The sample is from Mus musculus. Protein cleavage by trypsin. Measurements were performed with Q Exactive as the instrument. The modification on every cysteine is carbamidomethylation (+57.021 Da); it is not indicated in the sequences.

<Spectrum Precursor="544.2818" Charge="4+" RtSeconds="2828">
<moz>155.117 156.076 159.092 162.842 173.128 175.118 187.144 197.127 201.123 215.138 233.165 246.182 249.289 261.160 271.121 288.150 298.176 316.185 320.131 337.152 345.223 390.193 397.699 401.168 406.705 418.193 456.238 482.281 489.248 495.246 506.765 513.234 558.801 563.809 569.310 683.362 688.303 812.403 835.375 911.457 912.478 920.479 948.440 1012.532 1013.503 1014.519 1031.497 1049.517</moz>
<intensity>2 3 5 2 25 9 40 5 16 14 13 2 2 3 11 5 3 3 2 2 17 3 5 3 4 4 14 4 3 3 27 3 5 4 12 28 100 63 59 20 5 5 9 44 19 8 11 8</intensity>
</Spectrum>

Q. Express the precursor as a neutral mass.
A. 2173.098 Da, found by subtracting 1.00728 from the m/z and multiplying the difference by 4.

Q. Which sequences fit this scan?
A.
1. MRPSTDFLTITVENSHGLR | 0.99

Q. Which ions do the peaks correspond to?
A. 173.128 [TV-28 internal]; 175.118 [y1]; 187.144 [LT-28 internal]; 197.127 [LT-18 internal]; 201.123 [TV internal]; 215.138 [LT internal]; 233.165 [FL-28 internal]; 261.160 [FL internal]; 271.121 [b2-17]; 288.150 [b2]; 298.176 [TIT-18 internal]; 316.185 [TIT internal]; 345.223 [y3]; 397.699 [y7-18^2]; 401.168 [PSTD internal]; 406.705 [y7^2]; 418.193 [b7^2]; 456.238 [y8^2]; 482.281 [y4]; 506.765 [y9^2]; 569.310 [y5]; 683.362 [y6]; 688.303 [b6]; 812.403 [y7]; 835.375 [b7]; 911.457 [y8]; 1012.532 [y9]; 1013.503 [y18-17^2]; 1031.497 [b9-18]; 1049.517 [b9]